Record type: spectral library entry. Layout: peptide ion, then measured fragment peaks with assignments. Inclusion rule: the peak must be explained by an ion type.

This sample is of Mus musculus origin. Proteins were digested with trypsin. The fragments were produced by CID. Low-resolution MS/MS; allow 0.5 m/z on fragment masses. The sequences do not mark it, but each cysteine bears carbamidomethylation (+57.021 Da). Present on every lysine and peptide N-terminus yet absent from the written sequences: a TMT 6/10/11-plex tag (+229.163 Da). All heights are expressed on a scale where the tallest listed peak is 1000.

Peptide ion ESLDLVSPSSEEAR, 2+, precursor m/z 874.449
331.2 ; intensité 30 "a1"
359.3 ; intensité 80 "b1"
375.2 ; intensité 59 "y3"
446.1 ; intensité 92 "b2"
531.3 ; intensité 33 "a3"
559.2 ; intensité 85 "b3"
674.3 ; intensité 1000 "b4"
758.2 ; intensité 52 "y7-NH3"
775.3 ; intensité 224 "y7"
776.1 ; intensité 37 "y7 M+1"
787.4 ; intensité 430 "b5"
844.3 ; intensité 30 "y8-H2O"
862.2 ; intensité 500 "y8"
863.2 ; intensité 54 "y8 M+1"
865.4 ; intensité 489 "parent-H2O++"
886.4 ; intensité 516 "b6"
955.4 ; intensité 98 "b7-H2O"
961.3 ; intensité 177 "y9"
973.4 ; intensité 254 "b7"
974.3 ; intensité 43 "b7 M+1"
1074.5 ; intensité 813 "y10"
1075.6 ; intensité 91 "y10 M+1"
1189.5 ; intensité 156 "y11"
1302.5 ; intensité 76 "y12"
1373.6 ; intensité 87 "b11"
1389.6 ; intensité 156 "y13"
1502.6 ; intensité 198 "b12"
1503.6 ; intensité 43 "b12 M+1"
1573.6 ; intensité 51 "b13"
Confidence: 99%